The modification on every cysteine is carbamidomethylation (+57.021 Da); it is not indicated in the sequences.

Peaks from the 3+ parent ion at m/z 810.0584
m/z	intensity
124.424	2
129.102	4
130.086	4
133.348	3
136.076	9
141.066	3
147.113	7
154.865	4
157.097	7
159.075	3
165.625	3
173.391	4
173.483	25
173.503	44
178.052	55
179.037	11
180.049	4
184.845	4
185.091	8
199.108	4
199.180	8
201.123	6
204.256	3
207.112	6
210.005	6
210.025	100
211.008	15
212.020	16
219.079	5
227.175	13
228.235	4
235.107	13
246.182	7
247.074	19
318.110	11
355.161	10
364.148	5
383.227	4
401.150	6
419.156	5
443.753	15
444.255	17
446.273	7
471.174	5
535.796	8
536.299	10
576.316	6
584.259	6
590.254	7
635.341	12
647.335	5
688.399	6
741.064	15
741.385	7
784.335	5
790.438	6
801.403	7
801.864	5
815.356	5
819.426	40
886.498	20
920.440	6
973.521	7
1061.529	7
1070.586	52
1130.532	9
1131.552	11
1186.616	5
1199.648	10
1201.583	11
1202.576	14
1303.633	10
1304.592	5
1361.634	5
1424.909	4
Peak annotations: 1070.586 [y10+]; 886.498 [y8+]; 443.753 [y8++]; 235.107 [b2+]; 635.341 [y13++]; 355.161 [int. EPQ]; 536.299 [y10++ iso1]; 136.076 [immonium Y]; 535.796 [y10++]; 973.521 [y9+]; 446.273 [y4+]; 207.112 [a2+]; 688.399 [y6+]; 364.148 [b3+]; 815.356 [b7+]
Match: YAEPEPQEGASAGAPSPTLELASR [good]
Share of listed intensity explained: 22%
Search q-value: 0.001
Termini: one end was not made by the enzyme

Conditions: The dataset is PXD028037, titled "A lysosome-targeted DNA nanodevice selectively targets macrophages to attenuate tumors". The sample material stems from Mus musculus. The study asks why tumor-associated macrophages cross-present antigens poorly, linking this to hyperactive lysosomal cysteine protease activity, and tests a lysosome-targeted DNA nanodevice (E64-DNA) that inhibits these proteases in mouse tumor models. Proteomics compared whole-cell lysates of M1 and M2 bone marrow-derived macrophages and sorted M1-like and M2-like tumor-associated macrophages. Protease for the digest: trypsin. The measurements used Orbitrap Fusion Lumos as the mass spectrometer and HCD for fragmentation.